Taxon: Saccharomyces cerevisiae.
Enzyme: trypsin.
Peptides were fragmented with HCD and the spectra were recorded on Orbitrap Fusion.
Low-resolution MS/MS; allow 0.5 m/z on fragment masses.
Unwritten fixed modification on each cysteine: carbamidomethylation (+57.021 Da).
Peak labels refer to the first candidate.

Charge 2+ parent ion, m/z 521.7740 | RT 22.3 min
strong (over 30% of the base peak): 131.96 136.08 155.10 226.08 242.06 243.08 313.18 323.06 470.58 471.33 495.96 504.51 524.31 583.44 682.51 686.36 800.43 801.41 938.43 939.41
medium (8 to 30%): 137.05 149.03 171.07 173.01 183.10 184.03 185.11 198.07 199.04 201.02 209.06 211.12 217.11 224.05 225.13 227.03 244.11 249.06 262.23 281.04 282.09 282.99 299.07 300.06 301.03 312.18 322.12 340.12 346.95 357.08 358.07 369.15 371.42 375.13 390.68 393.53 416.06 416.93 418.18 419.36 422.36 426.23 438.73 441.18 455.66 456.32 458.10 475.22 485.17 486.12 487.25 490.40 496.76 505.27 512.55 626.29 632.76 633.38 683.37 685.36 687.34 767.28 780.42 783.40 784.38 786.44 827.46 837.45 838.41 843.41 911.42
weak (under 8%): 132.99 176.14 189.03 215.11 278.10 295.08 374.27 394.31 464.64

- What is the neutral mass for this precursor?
  1041.533 Da = 2 × (m/z − 1.00728).

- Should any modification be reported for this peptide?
  Yes, namely a heavy SILAC label on K9.

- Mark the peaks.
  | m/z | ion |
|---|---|
| 155.10 | y1 +K(+8) |
| 242.06 | y2 +S |
| 313.18 | y3 +A |
| 426.23 | y4 +L |
| 686.36 | y6 +YP |
| 800.43 | y7 +N |
| 464.64 | y8++ +Q |
| 243.08 | b2 +NQ |
| 357.08 | b3 +N |
| 295.08 | y3-H2O |
| 911.42 | y8-NH3 |
| 226.08 | b2-NH3 |
| 340.12 | b3-NH3 |
| 215.11 | a2 |
| 225.13 | y2-NH3 or b2-H2O |
| 783.40 | b7-H2O or y7-NH3 |
| 136.08 | imm. Y |
| 358.07 | b3 13C |
| 687.34 | y6 13C |

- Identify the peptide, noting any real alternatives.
  - NQNYPLASK(+8)	0.99

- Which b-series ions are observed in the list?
  b2 and b3.